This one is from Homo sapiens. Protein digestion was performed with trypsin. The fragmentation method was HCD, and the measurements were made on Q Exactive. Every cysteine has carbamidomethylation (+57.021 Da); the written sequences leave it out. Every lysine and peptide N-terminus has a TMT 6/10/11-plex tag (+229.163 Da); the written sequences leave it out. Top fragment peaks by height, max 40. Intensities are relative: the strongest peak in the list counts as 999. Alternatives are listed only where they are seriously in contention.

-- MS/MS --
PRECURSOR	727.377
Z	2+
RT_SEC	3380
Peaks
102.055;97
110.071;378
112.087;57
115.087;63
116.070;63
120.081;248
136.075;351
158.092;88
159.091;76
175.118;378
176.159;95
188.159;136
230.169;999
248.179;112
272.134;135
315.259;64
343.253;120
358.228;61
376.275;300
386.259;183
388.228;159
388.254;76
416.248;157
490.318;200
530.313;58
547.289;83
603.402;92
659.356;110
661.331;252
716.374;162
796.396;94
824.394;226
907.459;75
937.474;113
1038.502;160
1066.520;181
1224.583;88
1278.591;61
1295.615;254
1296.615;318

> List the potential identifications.
WMNYLEVNR 99%

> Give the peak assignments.
230.169 = tag ion, 175.118 = y1, 136.075 = imm Y, 661.331 = b3, 824.394 = b4, 1066.520 = b6, 1038.502 = y8, 388.228 = y3, 416.248 = b1, 272.134 = y2-NH3, 937.474 = b5, 102.055 = imm E, 796.396 = a4, 158.092 = y1-NH3, 547.289 = b2, 388.254 = a1, 159.091 = imm W, 907.459 = y7, 112.087 = imm R-NH3

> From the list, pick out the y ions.
y1, y3, y7 and y8.

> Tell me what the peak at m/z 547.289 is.
The ion b2 gives the peak at m/z 547.289; it corresponds to the first 2 residues (WM), charge 1+.

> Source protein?
Long-chain-fatty-acid--CoA ligase 4 (ACSL4, O60488), residues 125 to 133.

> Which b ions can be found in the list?
b1, b2, b3, b4, b5 and b6.